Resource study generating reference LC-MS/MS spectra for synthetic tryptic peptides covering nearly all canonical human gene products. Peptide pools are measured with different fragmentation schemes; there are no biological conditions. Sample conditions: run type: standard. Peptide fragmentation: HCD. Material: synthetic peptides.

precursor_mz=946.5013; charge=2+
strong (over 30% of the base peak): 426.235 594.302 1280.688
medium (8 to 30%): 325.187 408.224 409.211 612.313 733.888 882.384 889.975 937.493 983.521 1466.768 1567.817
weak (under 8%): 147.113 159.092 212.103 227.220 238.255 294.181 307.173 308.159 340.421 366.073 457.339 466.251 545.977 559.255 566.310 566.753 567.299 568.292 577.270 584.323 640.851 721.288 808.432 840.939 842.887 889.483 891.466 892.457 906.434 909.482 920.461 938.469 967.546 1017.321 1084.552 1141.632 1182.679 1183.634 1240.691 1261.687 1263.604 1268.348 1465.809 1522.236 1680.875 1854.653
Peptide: NPITWPVTPFYNTLTK
Conf.: 0.99
Modifications: none
Chemical formula: C91H134N20O24
Monoisotopic mass: 1890.9880 Da
Intensity explained: 79%
Cleavages seen: 9 of 15
Observed mass: 1890.988 Da
Order not fixed by the main ion series: P9-T15
Fragment matches: {"147.11": "y1", "983.52": "y8", "1183.63": "y10", "1280.69": "y11", "640.85": "y11^2", "1466.77": "y12", "733.89": "y12^2", "1567.82": "y13", "889.48": "y15^2", "212.10": "b2", "325.19": "b3", "426.24": "b4", "612.31": "b5", "808.43": "b7", "909.48": "b8", "307.17": "b3-H2O", "308.16": "b3-NH3", "408.22": "b4-H2O", "409.21": "b4-NH3", "594.30": "b5-H2O", "891.47": "b8-H2O", "892.46": "b8-NH3", "584.32": "a5", "937.49": "precursor-H2O^2", "159.09": "immonium W"}